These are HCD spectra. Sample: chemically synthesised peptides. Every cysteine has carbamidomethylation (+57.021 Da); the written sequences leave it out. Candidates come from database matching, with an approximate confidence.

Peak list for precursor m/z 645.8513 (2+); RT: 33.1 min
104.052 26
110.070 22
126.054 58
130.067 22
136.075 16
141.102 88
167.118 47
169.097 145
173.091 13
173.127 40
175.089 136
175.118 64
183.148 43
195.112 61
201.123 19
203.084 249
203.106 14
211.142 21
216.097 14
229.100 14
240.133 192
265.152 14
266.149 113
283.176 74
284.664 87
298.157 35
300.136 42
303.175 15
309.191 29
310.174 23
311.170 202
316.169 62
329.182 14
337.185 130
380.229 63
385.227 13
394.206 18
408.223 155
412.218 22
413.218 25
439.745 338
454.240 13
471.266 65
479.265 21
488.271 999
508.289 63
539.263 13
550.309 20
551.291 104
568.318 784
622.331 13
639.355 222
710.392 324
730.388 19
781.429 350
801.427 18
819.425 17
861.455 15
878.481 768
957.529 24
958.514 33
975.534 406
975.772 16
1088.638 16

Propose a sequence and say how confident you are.
MALPPAAAPPAGAR
Match confidence: 99%

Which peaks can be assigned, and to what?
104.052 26 imm M
110.070 22 n/a
126.054 58 n/a
130.067 22 n/a
136.075 16 n/a
141.102 88 internal PA-CO
167.118 47 internal PP-CO
169.097 145 internal PA
173.091 13 n/a
173.127 40 n/a
175.089 136 a2
175.118 64 y1
183.148 43 internal LP-CO
195.112 61 internal PP
201.123 19 n/a
203.084 249 b2
203.106 14 n/a
211.142 21 internal LP
216.097 14 n/a
229.100 14 n/a
240.133 192 internal PAA
265.152 14 n/a
266.149 113 internal PPA
283.176 74 n/a
284.664 87 n/a
298.157 35 b3-H2O
300.136 42 n/a
303.175 15 y3
309.191 29 n/a
310.174 23 n/a
311.170 202 internal PAAA
316.169 62 b3
329.182 14 n/a
337.185 130 internal PPAA
380.229 63 n/a
385.227 13 a4
394.206 18 internal PPAGA
408.223 155 internal PPAAA
412.218 22 n/a
413.218 25 b4
439.745 338 y10 2+
454.240 13 y5-NH3
471.266 65 y5
479.265 21 n/a
488.271 999 y11 2+
508.289 63 n/a
539.263 13 n/a
550.309 20 n/a
551.291 104 y6-NH3
568.318 784 y6
622.331 13 y7-NH3
639.355 222 y7
710.392 324 y8
730.388 19 n/a
781.429 350 y9
801.427 18 n/a
819.425 17 n/a
861.455 15 y10-NH3
878.481 768 y10
957.529 24 n/a
958.514 33 y11-NH3
975.534 406 y11
975.772 16 n/a
1088.638 16 n/a

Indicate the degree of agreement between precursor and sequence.
Expected m/z 645.8530; deviation -2.6 ppm.

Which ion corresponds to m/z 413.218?
m/z 413.218, ion b4, the first 4 residues (MALP), charge 1+.

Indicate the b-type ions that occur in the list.
b2, b3 and b4.

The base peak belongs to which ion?
Assignment for m/z 488.271: y11 2+, i.e. the last 11 residues (PPAAAPPAGAR), charge 2+.